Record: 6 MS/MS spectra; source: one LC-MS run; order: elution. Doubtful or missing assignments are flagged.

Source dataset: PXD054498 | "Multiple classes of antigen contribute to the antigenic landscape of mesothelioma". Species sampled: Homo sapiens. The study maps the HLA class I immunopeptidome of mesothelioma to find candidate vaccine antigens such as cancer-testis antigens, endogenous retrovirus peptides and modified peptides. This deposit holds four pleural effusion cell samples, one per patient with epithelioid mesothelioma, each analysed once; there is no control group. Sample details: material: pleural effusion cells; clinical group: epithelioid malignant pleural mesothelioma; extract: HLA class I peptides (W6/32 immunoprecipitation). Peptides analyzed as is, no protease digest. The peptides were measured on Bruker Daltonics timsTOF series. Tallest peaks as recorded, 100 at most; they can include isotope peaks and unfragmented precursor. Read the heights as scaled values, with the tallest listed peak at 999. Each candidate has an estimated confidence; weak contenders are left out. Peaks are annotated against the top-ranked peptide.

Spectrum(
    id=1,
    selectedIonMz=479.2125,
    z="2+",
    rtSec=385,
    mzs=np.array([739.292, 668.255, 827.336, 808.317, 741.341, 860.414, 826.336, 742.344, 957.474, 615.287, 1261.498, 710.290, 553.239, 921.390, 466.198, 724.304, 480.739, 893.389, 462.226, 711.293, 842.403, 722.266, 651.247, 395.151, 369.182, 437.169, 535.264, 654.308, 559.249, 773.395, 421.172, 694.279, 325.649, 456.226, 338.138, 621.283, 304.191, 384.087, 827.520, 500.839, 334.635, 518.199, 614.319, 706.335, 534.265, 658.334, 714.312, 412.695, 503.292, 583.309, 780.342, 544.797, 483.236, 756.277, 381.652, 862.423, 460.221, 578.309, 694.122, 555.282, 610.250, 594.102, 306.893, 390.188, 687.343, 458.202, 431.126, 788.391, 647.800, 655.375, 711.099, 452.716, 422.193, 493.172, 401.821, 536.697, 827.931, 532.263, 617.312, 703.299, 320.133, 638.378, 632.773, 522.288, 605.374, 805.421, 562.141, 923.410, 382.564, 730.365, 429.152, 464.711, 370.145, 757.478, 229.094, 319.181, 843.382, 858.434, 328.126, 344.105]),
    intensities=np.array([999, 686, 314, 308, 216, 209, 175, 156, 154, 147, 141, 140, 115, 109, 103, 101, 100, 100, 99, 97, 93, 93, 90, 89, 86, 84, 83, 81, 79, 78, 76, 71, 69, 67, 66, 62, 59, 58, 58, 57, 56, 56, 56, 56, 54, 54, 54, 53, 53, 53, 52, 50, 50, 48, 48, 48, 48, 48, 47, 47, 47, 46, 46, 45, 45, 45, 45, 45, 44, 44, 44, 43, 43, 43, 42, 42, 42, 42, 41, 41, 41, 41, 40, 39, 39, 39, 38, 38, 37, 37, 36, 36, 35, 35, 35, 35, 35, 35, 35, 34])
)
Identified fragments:
  654.31 y6
  741.34 y7
  739.29 b7
  370.15 b7²⁺
  826.34 b8
  724.30 y7-NH3
  722.27 b7-NH3
  808.32 b8-H2O
  711.29 a7
  742.34 y7+i
Proposed peptides:
1) SESSPNHSL - 55%

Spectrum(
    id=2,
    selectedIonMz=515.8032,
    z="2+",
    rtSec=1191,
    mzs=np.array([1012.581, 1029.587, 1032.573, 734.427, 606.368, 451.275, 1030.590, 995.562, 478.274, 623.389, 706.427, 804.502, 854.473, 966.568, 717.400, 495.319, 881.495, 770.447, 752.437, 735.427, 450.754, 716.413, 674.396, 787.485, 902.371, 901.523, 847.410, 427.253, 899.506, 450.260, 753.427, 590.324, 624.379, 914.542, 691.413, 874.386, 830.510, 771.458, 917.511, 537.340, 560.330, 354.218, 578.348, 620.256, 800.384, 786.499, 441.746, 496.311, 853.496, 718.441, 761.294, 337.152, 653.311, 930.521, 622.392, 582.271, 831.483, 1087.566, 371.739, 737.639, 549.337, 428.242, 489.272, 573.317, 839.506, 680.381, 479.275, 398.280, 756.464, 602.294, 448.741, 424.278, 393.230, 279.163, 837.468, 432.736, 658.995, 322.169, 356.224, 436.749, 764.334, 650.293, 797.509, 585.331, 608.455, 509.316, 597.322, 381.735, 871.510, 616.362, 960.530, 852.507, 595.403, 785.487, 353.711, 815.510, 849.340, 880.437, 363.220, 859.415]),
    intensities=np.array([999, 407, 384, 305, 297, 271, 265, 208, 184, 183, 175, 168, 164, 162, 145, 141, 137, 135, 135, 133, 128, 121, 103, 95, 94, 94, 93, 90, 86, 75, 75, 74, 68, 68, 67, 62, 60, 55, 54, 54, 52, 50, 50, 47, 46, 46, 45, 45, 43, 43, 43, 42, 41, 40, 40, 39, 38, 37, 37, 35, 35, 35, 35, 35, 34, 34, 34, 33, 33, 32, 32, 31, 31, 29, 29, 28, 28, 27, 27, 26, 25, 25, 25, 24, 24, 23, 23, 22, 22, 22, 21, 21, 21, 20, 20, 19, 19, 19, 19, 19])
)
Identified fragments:
  279.16 y2
  691.41 y5
  804.50 y6
  901.52 y7
  451.28 y7²⁺
  624.38 b5
  752.44 b6
  899.51 b7
  450.26 b7²⁺
  674.40 y5-NH3
  787.49 y6-NH3
  322.17 b3-H2O
  478.27 b4-H2O
  606.37 b5-H2O
  734.43 b6-H2O
  881.50 b7-H2O
  441.75 b7-NH3²⁺
  871.51 a7
  1030.59 parent
  398.28 internal LRK
  560.33 internal RKQF
  623.39 internal PLRKQ
  479.28 b4-H2O+i
  735.43 b6-H2O+i
Proposed peptides:
1) EPLRKQFL - 90%
Error: -5.1 ppm | Share of listed intensity explained: 34%

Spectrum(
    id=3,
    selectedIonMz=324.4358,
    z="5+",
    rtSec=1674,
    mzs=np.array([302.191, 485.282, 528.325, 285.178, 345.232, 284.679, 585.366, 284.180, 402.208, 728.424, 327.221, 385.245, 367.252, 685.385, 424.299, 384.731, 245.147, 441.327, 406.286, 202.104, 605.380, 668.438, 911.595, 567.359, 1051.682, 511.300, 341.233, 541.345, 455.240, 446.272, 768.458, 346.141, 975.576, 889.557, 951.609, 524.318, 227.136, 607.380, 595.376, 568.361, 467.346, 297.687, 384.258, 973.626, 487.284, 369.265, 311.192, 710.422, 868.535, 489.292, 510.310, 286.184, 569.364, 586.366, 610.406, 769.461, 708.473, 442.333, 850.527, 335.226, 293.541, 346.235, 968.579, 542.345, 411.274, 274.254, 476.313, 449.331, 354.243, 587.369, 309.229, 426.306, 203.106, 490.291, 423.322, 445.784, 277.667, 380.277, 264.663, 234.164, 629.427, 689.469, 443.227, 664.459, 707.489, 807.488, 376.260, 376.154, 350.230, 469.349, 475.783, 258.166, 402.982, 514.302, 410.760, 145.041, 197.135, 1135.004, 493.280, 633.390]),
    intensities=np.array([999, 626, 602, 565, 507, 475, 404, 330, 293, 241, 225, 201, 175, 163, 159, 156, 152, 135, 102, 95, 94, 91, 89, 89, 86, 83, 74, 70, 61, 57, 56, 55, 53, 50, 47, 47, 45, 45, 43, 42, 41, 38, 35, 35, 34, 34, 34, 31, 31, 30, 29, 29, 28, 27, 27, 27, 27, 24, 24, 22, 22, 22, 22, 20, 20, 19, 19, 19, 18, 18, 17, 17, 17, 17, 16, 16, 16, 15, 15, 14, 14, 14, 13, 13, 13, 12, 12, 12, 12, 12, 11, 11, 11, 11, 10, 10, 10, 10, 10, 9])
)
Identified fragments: -
Proposed peptides: unknown

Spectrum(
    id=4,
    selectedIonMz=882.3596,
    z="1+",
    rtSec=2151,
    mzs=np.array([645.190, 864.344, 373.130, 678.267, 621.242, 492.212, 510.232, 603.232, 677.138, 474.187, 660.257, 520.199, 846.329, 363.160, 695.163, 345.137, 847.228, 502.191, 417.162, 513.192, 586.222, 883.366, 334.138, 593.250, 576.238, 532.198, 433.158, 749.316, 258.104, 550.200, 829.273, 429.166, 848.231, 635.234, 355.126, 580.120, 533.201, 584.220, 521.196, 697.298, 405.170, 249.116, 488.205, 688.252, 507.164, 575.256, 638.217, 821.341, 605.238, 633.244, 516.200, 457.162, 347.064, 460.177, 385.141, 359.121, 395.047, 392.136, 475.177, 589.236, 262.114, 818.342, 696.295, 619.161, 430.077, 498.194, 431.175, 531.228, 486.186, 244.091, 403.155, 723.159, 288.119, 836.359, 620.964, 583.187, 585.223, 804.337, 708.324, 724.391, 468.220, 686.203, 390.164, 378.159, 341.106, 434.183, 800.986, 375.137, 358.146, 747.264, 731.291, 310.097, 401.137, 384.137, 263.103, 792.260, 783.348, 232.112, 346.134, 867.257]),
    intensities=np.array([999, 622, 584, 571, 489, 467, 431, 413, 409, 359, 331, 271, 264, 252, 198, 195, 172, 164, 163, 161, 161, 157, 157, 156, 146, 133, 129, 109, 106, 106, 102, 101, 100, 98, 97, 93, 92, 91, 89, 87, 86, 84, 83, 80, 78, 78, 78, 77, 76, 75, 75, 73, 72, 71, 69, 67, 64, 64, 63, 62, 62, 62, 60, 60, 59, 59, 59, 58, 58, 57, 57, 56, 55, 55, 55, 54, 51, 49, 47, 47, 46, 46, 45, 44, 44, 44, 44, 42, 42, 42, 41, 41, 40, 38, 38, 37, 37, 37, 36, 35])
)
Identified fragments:
  262.11 y2
  363.16 y3
  510.23 y4
  696.30 y6
  244.09 b3
  373.13 b4
  520.20 b5
  621.24 b6
  678.27 b7
  492.21 y4-H2O
  749.32 y7-H2O
  355.13 b4-H2O
  502.19 b5-H2O
  603.23 b6-H2O
  660.26 b7-H2O
  345.14 a4
  593.25 a6
  864.34 parent-H2O
  258.10 internal AGE
  334.14 internal GEF
  378.16 internal EFT
  405.17 internal AGEF
  346.13 a4+i
  521.20 b5+i
Proposed peptides:
1) DAGEFTGW - 95%
Error: -3.7 ppm | Share of listed intensity explained: 44% | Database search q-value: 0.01

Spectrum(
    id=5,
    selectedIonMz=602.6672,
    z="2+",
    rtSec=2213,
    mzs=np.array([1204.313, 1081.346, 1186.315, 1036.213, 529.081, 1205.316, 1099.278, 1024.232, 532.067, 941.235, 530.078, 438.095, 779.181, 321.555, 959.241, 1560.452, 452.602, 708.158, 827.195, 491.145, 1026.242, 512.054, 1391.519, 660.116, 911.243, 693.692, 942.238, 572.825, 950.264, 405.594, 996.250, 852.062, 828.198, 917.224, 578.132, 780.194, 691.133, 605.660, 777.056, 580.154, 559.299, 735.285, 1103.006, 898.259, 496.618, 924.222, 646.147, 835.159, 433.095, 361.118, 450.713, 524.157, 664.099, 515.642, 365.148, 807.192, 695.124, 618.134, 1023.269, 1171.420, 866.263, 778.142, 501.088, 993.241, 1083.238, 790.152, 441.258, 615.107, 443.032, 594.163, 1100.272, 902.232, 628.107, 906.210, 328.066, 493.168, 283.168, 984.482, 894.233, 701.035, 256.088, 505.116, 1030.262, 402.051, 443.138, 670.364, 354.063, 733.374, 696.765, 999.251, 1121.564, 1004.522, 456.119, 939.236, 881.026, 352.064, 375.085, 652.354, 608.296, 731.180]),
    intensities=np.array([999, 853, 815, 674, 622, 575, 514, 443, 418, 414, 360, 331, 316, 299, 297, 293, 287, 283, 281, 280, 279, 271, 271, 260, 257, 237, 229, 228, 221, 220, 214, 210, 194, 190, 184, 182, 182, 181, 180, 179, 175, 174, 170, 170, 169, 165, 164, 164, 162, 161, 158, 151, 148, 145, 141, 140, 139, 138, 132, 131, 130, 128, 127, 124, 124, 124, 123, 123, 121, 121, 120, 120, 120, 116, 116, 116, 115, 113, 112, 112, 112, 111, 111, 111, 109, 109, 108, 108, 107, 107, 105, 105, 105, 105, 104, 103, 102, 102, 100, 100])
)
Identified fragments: -
Proposed peptides: unidentified

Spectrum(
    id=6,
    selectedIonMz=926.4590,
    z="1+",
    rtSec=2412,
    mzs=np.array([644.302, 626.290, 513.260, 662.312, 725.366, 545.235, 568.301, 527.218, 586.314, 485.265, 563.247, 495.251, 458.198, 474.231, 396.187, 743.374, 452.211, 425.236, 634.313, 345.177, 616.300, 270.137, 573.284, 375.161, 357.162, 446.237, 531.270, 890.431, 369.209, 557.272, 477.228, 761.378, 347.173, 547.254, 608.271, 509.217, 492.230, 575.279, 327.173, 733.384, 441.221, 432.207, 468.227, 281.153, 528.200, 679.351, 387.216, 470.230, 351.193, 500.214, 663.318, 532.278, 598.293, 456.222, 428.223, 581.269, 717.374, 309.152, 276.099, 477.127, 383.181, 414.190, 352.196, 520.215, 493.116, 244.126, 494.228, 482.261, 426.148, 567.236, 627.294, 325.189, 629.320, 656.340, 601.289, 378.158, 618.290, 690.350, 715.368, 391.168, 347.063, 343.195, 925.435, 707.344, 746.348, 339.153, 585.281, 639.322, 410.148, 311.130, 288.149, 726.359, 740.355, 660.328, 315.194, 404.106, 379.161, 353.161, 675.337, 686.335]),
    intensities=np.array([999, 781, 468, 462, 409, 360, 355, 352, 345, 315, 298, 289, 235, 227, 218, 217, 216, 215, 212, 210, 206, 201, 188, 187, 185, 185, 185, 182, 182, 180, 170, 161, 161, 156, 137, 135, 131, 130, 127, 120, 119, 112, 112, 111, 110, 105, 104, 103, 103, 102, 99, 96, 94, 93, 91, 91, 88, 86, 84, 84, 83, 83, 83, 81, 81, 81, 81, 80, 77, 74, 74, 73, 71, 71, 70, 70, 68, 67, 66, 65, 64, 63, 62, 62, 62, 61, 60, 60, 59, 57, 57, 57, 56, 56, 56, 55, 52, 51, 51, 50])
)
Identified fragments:
  396.19 y3
  639.32 y6
  740.36 y7
  288.15 b3
  387.22 b4
  531.27 b6
  662.31 b7
  761.38 b8
  369.21 b4-H2O
  513.26 b6-H2O
  644.30 b7-H2O
  743.37 b8-H2O
  634.31 a7
  733.38 a8
  244.13 internal VGS
  276.10 internal GSM
  345.18 internal STVG
  375.16 internal VGSM
  532.28 b6+i
  663.32 b7+i
Proposed peptides:
1) VSTVGSMVF - 95%
Error: -6.7 ppm | Share of listed intensity explained: 28% | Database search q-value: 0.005